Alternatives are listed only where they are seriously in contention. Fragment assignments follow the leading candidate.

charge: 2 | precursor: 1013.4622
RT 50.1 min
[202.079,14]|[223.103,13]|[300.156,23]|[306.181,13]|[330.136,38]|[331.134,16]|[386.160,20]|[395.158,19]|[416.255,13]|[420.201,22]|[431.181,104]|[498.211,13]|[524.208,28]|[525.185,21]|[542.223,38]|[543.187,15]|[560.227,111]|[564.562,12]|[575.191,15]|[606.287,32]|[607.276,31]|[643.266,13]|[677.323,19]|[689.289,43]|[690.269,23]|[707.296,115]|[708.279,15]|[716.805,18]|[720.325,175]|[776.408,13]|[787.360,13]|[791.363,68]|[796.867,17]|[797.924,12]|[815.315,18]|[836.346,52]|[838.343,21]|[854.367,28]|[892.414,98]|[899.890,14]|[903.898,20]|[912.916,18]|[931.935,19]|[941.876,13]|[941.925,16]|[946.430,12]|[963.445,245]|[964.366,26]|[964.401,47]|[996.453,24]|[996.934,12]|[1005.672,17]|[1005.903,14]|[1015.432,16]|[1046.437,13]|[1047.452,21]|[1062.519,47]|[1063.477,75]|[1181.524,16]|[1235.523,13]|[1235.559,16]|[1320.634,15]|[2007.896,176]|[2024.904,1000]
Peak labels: y(4) 420.201, y(5) 606.287, y(6) 720.325, y(7) 791.363, y(8) 892.414, y(9) 963.445, y(10) 1062.519, y(16)(2+) 912.916, b(2) 202.079, b(3) 330.136, b(4) 431.181, b(5) 560.227, b(6) 707.296, b(7) 836.346, b(8) 964.401, b(9) 1063.477, b(11) 1235.559, y(9)-NH3 946.430, y(16)-H2O(2+) 903.898, b(5)-H2O 542.223, b(6)-H2O 689.289, b(6)-NH3 690.269, b(9)-NH3 1046.437
Assignment: (+57.02)-SGQTEFEQVATANWDSAK
Reliability: more likely than not, 70%
Next best: another sequence or form, less likely, 30%
Measured neutral mass: 2024.910 Da

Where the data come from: Peptides were produced with trypsin as the protease.